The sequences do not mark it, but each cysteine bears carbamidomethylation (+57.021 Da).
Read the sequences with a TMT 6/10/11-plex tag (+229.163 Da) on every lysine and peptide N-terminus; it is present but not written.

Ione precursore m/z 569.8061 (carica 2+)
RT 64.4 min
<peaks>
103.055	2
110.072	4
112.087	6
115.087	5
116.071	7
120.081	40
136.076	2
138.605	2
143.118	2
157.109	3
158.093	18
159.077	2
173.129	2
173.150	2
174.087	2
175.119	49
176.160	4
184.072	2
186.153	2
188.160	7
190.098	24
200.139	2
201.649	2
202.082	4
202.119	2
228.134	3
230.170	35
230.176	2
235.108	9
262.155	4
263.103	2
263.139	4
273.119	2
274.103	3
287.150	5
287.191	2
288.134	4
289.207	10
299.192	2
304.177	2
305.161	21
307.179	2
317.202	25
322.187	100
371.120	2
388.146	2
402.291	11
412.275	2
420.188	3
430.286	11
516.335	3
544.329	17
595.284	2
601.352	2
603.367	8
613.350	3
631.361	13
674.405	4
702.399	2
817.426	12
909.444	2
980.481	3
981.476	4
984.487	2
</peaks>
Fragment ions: 175.12 y1, 322.19 y2, 595.28 y5, 317.20 b1, 430.29 b2, 544.33 b3, 631.36 b4, 702.40 b5, 817.43 b6, 157.11 y1-H2O, 158.09 y1-NH3, 304.18 y2-H2O, 305.16 y2-NH3, 420.19 y3-NH3, 412.28 b2-H2O, 613.35 b4-H2O, 289.21 a1, 402.29 a2, 516.34 a3, 603.37 a4, 674.41 a5, 159.08 internal SA, 174.09 internal NS-CO, 184.07 internal NS-H2O, 200.14 internal IN-CO, 202.08 internal NS, 228.13 internal IN, 235.11 internal DF-CO, 263.10 internal DF, 273.12 internal NSA, 274.10 internal SAD, 388.15 internal NSAD, 112.09 immonium R-NH3, 120.08 immonium F, 230.17 cleaved tag
Candidates, best first:
1. SINSADFR	very strong
Theoretical neutral mass: 1137.5981 Da | Precursor error: -0.4 ppm | Share of listed intensity explained: 80% | Backbone bonds with an ion: 7 of 7 | Measured neutral mass: 1137.598 Da | Residues whose order the peaks leave open: none

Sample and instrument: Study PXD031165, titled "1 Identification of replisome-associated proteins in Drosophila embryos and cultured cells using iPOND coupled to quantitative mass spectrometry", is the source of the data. Sample origin: Drosophila melanogaster. Experimental condition: material: whole embryos; time: 3-5 h after egg laying (post-MZT); extract: iPOND streptavidin pull-down of EdU-labelled nascent chromatin; multiplexed conditions: EdU pulse and thymidine chase replicates. The proteins had been digested by trypsin. Fragmentation technique: HCD.